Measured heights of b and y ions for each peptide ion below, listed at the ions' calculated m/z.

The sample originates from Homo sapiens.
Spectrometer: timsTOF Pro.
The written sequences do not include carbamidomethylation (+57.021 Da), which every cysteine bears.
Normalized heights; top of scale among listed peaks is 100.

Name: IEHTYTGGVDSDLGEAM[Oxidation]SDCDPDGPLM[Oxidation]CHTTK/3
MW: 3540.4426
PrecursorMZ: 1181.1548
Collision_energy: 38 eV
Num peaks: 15
349.208 50 y3
380.193 36 b3
481.241 69 b4
530.749 52 y9 2+
636.789 50 y11 2+
644.304 50 b5
774.318 57 y13 2+
948.865 45 y16 2+
958.463 45 b9
997.918 100 b19 2+
1077.933 64 b20 2+
1135.447 49 b21 2+
1175.518 22 y10
1234.987 41 y22 2+
1531.112 17 y28 2+

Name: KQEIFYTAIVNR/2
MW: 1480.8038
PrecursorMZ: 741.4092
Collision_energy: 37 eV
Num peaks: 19
257.161 55 b2
289.162 46 y2
386.203 100 b3
388.230 61 y3
499.287 95 b4
501.314 36 y4
572.352 50 y5
646.356 32 b5
673.399 75 y6
809.419 48 b6
836.462 55 y7
910.467 49 b7
981.504 40 b8
983.531 74 y8
1094.588 19 b9
1096.615 98 y9
1193.656 27 b10
1225.658 33 y10
1353.716 44 y11

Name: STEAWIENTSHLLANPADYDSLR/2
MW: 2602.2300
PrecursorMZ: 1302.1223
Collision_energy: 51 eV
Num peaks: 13
318.130 31 b3
375.235 47 y3
490.262 100 y4
575.246 54 b5
653.325 67 y5
688.330 61 b6
817.373 62 b7
839.389 44 y7
936.442 62 y8
1050.485 49 y9
1121.522 26 y10
1234.606 29 y11
1347.690 27 y12

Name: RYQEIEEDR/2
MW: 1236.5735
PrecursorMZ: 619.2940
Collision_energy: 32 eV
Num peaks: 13
290.146 46 y2
419.188 39 y3
448.230 21 b3
548.231 17 y4
577.273 39 b4
661.315 25 y5
690.357 17 b5
790.358 42 y6
819.400 55 b6
918.416 48 y7
948.442 100 b7
1063.469 24 b8
1081.480 39 y8